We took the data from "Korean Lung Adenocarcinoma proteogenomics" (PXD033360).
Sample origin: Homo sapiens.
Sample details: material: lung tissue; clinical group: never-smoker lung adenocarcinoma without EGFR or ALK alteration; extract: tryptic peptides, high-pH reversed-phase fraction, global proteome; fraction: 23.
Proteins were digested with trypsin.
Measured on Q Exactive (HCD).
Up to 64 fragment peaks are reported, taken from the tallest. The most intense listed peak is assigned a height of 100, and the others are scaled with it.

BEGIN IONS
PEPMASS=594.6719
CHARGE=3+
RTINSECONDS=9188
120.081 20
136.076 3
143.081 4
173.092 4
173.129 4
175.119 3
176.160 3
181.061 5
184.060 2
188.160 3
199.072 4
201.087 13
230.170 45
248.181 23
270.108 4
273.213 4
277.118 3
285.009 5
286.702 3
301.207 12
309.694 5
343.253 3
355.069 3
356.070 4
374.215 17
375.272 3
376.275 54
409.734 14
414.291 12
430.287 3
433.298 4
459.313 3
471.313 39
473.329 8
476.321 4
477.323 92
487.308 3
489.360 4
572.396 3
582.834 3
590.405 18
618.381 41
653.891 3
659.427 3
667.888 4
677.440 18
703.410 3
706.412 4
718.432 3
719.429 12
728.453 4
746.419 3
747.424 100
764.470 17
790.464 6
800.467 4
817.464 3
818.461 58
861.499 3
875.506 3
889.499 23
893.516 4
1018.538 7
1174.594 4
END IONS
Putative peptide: (tmt)-ALGFEAAESSLTK(tmt)
Est. probability: 0.99
Formula: C74[13C]8H134N16[15N]2O25; Calculated mass: 1780.9977 Da; Explained intensity: 79%; Cleavages seen: 12 of 12; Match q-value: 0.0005; Neutral mass: 1780.994 Da; Order not shown by the fragments: none
Identified fragments: imm(F) = 120.081, int(AA) = 143.081, int(EA-CO) = 173.092, int(EA) = 201.087, intact tag = 230.170, a1 = 273.213, int(FE) = 277.118, y3-H2O^2 = 286.702, b1 = 301.207, y1 = 376.275, b2 = 414.291, y2-H2O = 459.313, b3 = 471.313, y2 = 477.323, y3-H2O = 572.396, y3 = 590.405, b4 = 618.381, y4-H2O = 659.427, y4 = 677.440, a5 = 719.429, b5 = 747.424, y5 = 764.470, a6 = 790.464, b6 = 818.461, a7 = 861.499, y6-H2O = 875.506, b7 = 889.499, y6 = 893.516, b8 = 1018.538, b10-H2O = 1174.594